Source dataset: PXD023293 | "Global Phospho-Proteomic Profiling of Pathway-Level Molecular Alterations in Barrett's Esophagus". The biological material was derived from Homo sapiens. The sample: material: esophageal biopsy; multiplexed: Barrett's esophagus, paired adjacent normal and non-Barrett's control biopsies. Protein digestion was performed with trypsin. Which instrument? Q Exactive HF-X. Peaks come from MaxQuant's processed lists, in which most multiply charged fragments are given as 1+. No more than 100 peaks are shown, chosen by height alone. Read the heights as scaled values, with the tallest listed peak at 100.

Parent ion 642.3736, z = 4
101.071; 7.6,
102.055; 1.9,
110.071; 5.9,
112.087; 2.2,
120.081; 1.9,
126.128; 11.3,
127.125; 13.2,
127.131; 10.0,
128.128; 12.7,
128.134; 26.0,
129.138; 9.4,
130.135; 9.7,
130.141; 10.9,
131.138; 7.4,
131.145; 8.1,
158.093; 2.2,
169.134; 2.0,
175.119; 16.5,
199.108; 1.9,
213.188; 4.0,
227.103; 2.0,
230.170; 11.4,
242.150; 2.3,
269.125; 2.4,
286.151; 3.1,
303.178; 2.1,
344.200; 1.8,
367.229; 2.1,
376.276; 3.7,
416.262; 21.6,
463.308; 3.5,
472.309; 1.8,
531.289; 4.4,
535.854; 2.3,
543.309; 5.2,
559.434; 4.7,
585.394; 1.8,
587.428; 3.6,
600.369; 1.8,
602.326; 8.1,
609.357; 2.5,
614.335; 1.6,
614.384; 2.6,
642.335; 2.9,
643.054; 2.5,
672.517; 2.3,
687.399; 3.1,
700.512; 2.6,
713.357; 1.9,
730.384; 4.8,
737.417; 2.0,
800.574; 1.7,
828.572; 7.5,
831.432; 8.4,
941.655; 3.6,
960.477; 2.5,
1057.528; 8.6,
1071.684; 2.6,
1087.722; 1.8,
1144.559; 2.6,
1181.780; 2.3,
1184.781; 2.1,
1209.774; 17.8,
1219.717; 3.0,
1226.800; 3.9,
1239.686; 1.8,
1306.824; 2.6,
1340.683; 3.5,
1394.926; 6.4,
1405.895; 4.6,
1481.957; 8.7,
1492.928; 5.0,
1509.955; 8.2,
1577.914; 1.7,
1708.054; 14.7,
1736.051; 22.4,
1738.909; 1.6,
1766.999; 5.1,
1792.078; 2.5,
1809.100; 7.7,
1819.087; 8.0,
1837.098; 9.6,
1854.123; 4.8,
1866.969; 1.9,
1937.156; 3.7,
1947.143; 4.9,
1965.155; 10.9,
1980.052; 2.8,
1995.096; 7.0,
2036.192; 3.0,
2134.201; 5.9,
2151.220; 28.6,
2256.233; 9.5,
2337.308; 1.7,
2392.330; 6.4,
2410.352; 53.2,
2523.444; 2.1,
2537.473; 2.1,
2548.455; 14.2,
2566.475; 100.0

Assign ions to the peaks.
175.12 y1
303.18 y2
416.26 y3
531.29 y4
602.33 y5
730.38 y6
831.43 y7
960.48 y8
1057.53 y9
1144.56 y10
1340.68 y12
1738.91 y15
1866.97 y16
1980.05 y17
587.43 b1
700.51 b2
828.57 b3
941.66 b4
535.85 b5^2+
1226.80 b6
1509.96 b9
1736.05 b11
1837.10 b12
1965.16 b13
2036.19 b14
2151.22 b15
158.09 y1-NH3
286.15 y2-NH3
713.36 y6-NH3
1209.77 b6-NH3
1306.82 b7-NH3
1405.90 b8-NH3
1492.93 b9-NH3
1819.09 b12-H2O
1947.14 b13-H2O
2134.20 b15-NH3
559.43 a1
672.52 a2
800.57 a3
1481.96 a9
1708.05 a11
1809.10 a12
1937.16 a13
2566.48 parent
199.11 int PE-CO
227.10 int PE
242.15 int LQ
101.07 imm(Q)
102.06 imm(E)
112.09 imm(R-NH3)
230.17 intact tag
126.13 reporter
127.13 reporter
127.13 reporter
128.13 reporter
128.13 reporter
129.14 reporter
130.14 reporter
130.14 reporter
131.14 reporter
131.15 reporter

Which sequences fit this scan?
* [TMT6plex]-K[TMT6plex]LQLERPVSPETQADLQR	99%